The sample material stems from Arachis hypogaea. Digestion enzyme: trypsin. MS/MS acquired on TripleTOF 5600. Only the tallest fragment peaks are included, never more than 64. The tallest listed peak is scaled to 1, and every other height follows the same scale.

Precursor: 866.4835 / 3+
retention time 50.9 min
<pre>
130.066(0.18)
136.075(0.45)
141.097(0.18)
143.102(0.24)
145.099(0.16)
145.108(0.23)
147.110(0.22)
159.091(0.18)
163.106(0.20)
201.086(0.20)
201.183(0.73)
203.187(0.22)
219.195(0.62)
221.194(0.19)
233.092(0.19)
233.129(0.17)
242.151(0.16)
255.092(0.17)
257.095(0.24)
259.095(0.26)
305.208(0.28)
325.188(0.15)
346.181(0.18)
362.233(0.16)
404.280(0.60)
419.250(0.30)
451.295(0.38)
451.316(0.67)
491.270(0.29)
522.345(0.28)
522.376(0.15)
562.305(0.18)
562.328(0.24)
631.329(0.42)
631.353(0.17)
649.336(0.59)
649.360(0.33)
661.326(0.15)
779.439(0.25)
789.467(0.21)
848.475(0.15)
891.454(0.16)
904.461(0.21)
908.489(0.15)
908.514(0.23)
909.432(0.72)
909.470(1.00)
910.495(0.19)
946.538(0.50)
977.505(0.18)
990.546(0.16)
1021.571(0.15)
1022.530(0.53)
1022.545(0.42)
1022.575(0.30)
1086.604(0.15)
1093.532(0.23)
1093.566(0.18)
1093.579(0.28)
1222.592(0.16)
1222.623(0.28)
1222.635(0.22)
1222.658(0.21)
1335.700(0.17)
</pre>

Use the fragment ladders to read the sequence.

The uncharged mass of the precursor at m/z 866.4835 (3+) is 2596.429 Da.

y series, read from the C-terminus, beginning at water plus a proton (19.018):
y1 451.316: +432.298 = K(+304.21)
y2 522.345: +71.029 = A
y ion 908.489: +386.144 = a stretch that the mass alone does not identify
y ion 1021.571: +113.082 = L/I
Difference between MH+ and the last y ion: 1575.86 = a stretch that the mass alone does not identify

b ladder, read from the N-terminal end, beginning with a proton (1.007):
b1 362.233: +361.226 = G with the terminal +304.21
b2 491.270: +129.037 = E
b3 562.305: +71.035 = A
b4 649.336: +87.031 = S
b6 909.470: +260.134 = a gap consistent with F + L/I, or L/I + M(+15.99), or P + Y
b7 1022.545: +113.075 = L/I
b8 1093.579: +71.034 = A
b9 1222.623: +129.044 = E
b10 1335.700: +113.077 = L/I

Across the two ladders, b 1335.700 to the complement of y 1021.571: 241.17 = a stretch that the mass alone does not identify

Partial sequence: [+304.2054]-GEAS{260.134}LAEL{241.17}L{386.144}AK[+304.2054]. L is written for L/I.

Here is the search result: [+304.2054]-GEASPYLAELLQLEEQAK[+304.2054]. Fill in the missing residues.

PY weighs 260.116, for the gap of 260.134.
LQ weighs 241.143, for the gap of 241.17.
EEQ weighs 386.144, for the gap of 386.144.
Its calculated mass is 2596.421 Da, and the precursor gives 2596.429.

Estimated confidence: 99%
Labelled peaks: 136.075 = Y immonium | 305.208 = whole tag | 362.233 = b1 | 451.316 = y1 | 491.270 = b2 | 522.345 = y2 | 562.305 = b3 | 631.329 = b4-H2O | 649.336 = b4 | 779.439 = y11-H2O^2 | 891.454 = b6-H2O | 908.489 = y5 | 909.470 = b6 | 1021.571 = y6 | 1022.545 = b7 | 1093.579 = b8 | 1222.623 = b9 | 1335.700 = b10